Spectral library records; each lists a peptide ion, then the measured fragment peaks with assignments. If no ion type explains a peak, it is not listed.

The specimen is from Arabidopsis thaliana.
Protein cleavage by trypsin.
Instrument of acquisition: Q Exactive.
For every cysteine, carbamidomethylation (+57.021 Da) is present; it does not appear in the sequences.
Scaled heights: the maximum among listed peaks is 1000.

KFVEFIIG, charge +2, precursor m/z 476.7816
120.082(605)[imm F]  171.114(49)[y2-H2O]  189.124(689)[y2]
219.151(115)[internal FV-CO]  229.120(153)[internal VE]  233.167(127)[internal FI-CO]
247.146(116)[internal FV]  248.179(86)[a2]  249.126(44)[internal EF-CO]
261.162(88)[internal FI]  276.171(75)[b2]  277.120(157)[internal EF]
357.232(196)[b3-H2O]  375.241(179)[b3]  376.189(428)[internal FVE]
390.206(126)[internal EFI]  486.275(49)[b4-H2O]  489.275(132)[internal VEFI]
504.285(214)[b4]  523.262(92)[internal FVEF]  623.360(187)[a5]
633.344(250)[b5-H2O]  651.354(1000)[b5]  736.444(432)[a6]
746.428(211)[b6-H2O]  764.439(815)[b6]
Confidence in the match: 99%

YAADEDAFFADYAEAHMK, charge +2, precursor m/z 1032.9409
120.082(142)[imm F]  136.076(585)[imm Y]  187.072(140)[internal AD]
207.114(494)[a2]  235.109(884)[b2]  245.078(237)[internal DE]
258.110(144)[internal AAD]  269.107(138)[internal HM]  278.155(177)[y2]
306.146(219)[b3]  316.116(256)[internal ADE]  334.139(109)[internal DAF]
360.106(183)[internal DED]  387.153(100)[internal AADE]  415.214(544)[y3]
421.176(255)[b4]  431.144(307)[internal ADED]  486.251(400)[y4]
532.207(116)[b5-H2O]  550.217(137)[b5]  615.296(209)[y5]
647.232(118)[b6-H2O]  665.243(202)[b6]  686.335(260)[y6]
736.283(102)[b7]  849.396(500)[y7]  964.429(425)[y8]
1035.461(814)[y9]  1182.530(1000)[y10]  1329.598(659)[y11]
1400.644(280)[y12]  1401.638(290)[y12 isotope]  1515.660(281)[y13]
1644.692(131)[y14]  1759.722(106)[y15]
Confidence in the match: 99%